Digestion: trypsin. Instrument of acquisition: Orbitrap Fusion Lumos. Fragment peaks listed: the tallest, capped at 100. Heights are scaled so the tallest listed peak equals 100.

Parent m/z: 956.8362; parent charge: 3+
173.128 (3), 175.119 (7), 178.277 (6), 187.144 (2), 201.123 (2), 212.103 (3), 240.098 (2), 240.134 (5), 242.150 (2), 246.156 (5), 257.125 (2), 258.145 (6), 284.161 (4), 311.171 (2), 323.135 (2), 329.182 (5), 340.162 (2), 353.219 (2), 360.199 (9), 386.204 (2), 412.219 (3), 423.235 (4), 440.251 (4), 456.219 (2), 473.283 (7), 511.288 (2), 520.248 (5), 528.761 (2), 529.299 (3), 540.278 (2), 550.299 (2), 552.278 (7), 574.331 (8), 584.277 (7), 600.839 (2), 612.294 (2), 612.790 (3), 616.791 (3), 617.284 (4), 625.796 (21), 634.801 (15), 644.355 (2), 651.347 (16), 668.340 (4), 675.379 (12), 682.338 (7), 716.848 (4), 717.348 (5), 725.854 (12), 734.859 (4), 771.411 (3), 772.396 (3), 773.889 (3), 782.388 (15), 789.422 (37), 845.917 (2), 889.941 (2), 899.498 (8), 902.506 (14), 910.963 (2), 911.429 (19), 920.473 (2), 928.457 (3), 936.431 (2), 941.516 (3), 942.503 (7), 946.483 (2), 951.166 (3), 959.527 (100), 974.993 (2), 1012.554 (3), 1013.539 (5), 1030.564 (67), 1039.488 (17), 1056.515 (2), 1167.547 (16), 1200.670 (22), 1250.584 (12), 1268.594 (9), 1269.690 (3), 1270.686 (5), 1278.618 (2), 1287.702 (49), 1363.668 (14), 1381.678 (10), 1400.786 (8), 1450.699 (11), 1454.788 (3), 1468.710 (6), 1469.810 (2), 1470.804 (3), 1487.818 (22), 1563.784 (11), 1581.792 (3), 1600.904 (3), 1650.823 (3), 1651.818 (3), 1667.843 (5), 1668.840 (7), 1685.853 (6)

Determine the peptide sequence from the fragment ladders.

The neutral mass is 2867.487 Da for the 3+ precursor at m/z 956.8362.

y ladder (C-terminus first), start = water + proton (19.018):
y1 175.119: +156.101 = R
y2 246.156: +71.037 = A
y3 360.199: +114.043 = N
y4 473.283: +113.084 = L/I
y5 574.331: +101.048 = T
y6 675.379: +101.048 = T
y7 789.422: +114.043 = N
y8 902.506: +113.084 = L/I
y9 959.527: +57.021 = G
y10 1030.564: +71.037 = A
y(n) 1200.670: +170.106 = tentatively A + V, or G + L/I, order unknown
y(n) 1287.702: +87.032 = S
y(n) 1400.786: +113.084 = L/I
y(n) 1487.818: +87.032 = S
y(n) 1600.904: +113.086 = L/I
Difference between MH+ and the last y ion: 1267.59 = a gap (residues unknown)

b ladder from the N-terminus, baseline proton = 1.007:
b(n) 423.235: +422.228 = a gap (residues unknown)
b(n) 552.278: +129.043 = E
b(n) 651.347: +99.069 = V
b(n) 782.388: +131.041 = M
b(n) 911.429: +129.041 = E
b(n) 1039.488: +128.059 = Q
b(n) 1167.547: +128.059 = Q
b(n) 1268.594: +101.047 = T
b(n) 1381.678: +113.084 = L/I
b(n) 1468.710: +87.032 = S
b(n) 1581.792: +113.082 = L/I
b(n) 1668.840: +87.048 = S

So far the sequence reads (422.228 Da)EVMEQQTLSLS(170.106 Da)AGLNTTLNAR, with masses in place of the unread parts. L stands for leucine or isoleucine, which have the same mass.

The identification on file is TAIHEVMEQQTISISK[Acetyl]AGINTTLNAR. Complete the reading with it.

TAIH weighs 422.228, for the gap of 422.228.
K[Acetyl] weighs 170.106, for the gap of 170.106.
Calculated mass 2867.481 Da; observed 2867.487 Da.

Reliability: fairly confident, 90%
Matched peaks:
  173.128 int(IS-CO)
  175.119 y_1
  201.123 int(IS)
  240.134 int(SK[Acetyl]-H2O)
  242.150 int(K[Acetyl]A)
  246.156 y_2
  257.125 int(QQ)
  258.145 int(SK[Acetyl])
  311.171 int(SK[Acetyl]A-H2O)
  329.182 int(SK[Acetyl]A)
  360.199 y_3
  386.204 int(SK[Acetyl]AG)
  423.235 b_4
  456.219 b_8(2+)
  473.283 y_4
  520.248 b_9(2+)
  552.278 b_5
  574.331 y_5
  584.277 b_10(2+)
  600.839 y_11(2+)
  625.796 b_11-H2O(2+)
  634.801 b_11(2+)
  644.355 y_12(2+)
  651.347 b_6
  675.379 y_6
  682.338 b_12-H2O(2+)
  725.854 b_13-H2O(2+)
  734.859 b_13(2+)
  771.411 y_7-H2O
  772.396 y_7-NH3
  782.388 b_7
  789.422 y_7
  902.506 y_8
  910.963 b_16-H2O(2+)
  911.429 b_8
  941.516 y_9-H2O
  942.503 y_9-NH3
  946.483 b_17-H2O(2+)
  951.166 prec-NH3(3+)
  959.527 y_9
  974.993 b_18-H2O(2+)
  1012.554 y_10-H2O
  1013.539 y_10-NH3
  1030.564 y_10
  1039.488 b_9
  1167.547 b_10
  1200.670 y_11
  1250.584 b_11-H2O
  1268.594 b_11
  1269.690 y_12-H2O
  1270.686 y_12-NH3
  1287.702 y_12
  1363.668 b_12-H2O
  1381.678 b_12
  1400.786 y_13
  1450.699 b_13-H2O
  1468.710 b_13
  1469.810 y_14-H2O
  1470.804 y_14-NH3
  1487.818 y_14
  1563.784 b_14-H2O
  1581.792 b_14
  1600.904 y_15
  1650.823 b_15-H2O
  1651.818 b_15-H2O 13C
  1668.840 b_15